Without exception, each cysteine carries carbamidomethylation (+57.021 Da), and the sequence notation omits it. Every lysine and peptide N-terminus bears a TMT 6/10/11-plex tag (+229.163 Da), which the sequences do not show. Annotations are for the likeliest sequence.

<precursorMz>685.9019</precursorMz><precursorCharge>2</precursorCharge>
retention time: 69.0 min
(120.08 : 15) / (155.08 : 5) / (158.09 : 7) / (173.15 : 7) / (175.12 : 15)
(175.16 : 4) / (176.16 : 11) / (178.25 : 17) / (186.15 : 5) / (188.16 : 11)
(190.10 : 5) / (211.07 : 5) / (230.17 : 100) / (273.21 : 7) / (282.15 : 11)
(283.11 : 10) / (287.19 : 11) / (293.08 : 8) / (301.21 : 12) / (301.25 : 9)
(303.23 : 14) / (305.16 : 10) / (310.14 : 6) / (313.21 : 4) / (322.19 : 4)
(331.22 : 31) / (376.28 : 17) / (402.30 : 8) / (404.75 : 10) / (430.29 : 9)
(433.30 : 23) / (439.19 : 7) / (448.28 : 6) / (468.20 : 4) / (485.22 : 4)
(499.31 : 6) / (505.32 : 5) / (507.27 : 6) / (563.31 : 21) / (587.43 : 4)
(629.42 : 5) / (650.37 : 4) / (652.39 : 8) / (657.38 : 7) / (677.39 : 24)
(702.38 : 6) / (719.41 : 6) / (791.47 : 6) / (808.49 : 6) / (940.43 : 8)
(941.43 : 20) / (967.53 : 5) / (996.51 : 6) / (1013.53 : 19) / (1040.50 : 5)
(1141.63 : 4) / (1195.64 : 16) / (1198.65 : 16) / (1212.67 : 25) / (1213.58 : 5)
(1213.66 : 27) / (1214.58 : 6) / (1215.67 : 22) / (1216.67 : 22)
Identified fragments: y1 376.28 | y2 505.32 | y3 652.39 | y4 808.49 | y4^2+ 404.75 | b1 301.21 | b2 448.28 | b3 563.31 | b4 719.41 | y4-17 791.47 | b4-17 702.38 | a1 273.21 | precursor-17^2+ 677.39 | F immonium 120.08 | intact tag 230.17
First choice: AFDRFEK (confidence 99%)
PTMs: only the fixed ones; Chemical formula: C58[13C]8H101N13[15N]2O16; Calculated monoisotopic mass: 1369.7760 Da; Precursor error: +9.7 ppm; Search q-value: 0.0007; Protein match: Basic membrane lipoprotein (Dhaf_2259, B8FSS9); Taxon: Desulfitobacterium hafniense; Observed mass: 1369.789 Da; Stretches of unproven order: none

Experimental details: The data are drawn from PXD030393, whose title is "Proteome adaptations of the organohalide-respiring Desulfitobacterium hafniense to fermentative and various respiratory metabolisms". Origin (species): Desulfitobacterium hafniense DCB-2. Experimental condition: strain: DCB-2; material: cells; extract: OFF-Gel peptide fraction; fraction: 07. Digestion was done with trypsin. For these measurements the instrument was Orbitrap Fusion Lumos and fragmentation was done by HCD.